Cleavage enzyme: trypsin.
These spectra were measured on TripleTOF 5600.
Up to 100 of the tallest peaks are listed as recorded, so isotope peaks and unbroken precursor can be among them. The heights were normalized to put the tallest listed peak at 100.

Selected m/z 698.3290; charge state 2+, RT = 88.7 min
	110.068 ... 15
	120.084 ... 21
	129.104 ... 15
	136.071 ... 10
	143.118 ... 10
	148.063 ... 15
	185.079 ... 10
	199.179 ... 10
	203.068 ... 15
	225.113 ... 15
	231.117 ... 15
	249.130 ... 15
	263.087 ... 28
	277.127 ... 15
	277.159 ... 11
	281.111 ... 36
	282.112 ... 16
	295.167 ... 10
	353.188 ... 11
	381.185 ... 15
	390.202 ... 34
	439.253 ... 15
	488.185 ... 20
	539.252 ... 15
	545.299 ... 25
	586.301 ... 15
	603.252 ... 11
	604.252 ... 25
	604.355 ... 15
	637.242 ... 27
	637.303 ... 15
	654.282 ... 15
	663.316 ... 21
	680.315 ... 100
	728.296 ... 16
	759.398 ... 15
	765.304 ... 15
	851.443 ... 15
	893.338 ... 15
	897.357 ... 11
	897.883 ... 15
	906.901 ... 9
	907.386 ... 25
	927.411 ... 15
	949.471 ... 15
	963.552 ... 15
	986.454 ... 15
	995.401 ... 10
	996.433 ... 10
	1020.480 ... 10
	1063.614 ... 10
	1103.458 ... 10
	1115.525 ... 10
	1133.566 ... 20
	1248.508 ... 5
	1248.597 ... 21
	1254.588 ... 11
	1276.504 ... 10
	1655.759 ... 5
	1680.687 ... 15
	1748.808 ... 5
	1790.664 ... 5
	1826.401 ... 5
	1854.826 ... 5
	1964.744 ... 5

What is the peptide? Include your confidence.
EFLLQQC[Carbamidomethyl]TLDE (firm)

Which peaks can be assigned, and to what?
148.063 → y1+
263.087 → y2+
390.202 → b3+
637.242 → y5+
759.398 → b6+
765.304 → y6+
1020.480 → b8+
1133.566 → b9+
1248.597 → b10+

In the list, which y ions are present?
y1, y2, y5 and y6.